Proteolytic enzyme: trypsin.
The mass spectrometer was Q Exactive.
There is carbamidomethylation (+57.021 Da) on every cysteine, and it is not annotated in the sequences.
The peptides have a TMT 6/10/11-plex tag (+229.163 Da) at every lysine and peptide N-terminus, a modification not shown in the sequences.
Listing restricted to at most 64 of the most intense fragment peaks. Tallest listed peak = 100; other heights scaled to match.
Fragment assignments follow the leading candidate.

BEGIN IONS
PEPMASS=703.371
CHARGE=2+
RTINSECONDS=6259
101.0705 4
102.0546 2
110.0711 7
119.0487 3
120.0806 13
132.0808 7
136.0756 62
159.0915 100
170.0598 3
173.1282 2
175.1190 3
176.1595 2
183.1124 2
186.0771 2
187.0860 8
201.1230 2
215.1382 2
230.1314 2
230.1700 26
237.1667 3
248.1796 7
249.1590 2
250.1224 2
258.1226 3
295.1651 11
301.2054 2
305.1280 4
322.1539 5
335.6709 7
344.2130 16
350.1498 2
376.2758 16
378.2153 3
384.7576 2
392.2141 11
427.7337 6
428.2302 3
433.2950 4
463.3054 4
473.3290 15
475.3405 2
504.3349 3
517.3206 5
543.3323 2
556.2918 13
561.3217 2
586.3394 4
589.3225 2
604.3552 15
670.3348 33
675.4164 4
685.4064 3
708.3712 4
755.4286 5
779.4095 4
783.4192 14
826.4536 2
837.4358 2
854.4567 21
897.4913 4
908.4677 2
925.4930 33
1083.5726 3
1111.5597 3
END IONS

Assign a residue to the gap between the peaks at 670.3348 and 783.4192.
With a residue mass of 113.0841, leucine or isoleucine (L/I) matches the gap of 113.0844.

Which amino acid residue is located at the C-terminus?
Leucine or isoleucine (L/I).

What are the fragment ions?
[(136.0756, "imm. Y"), (159.0915, "imm. W"), (230.1700, "intact tag"), (258.1226, "internal AW"), (295.1651, "y2"), (322.1539, "internal WY-28"), (344.2130, "b1"), (350.1498, "internal WY"), (556.2918, "b3"), (670.3348, "b4"), (755.4286, "a5"), (783.4192, "b5"), (837.4358, "b6-17"), (854.4567, "b6"), (908.4677, "b7-17"), (925.4930, "b7")]

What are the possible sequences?
1) NPDNIAAWYL, probability 99%

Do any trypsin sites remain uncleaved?
There are none.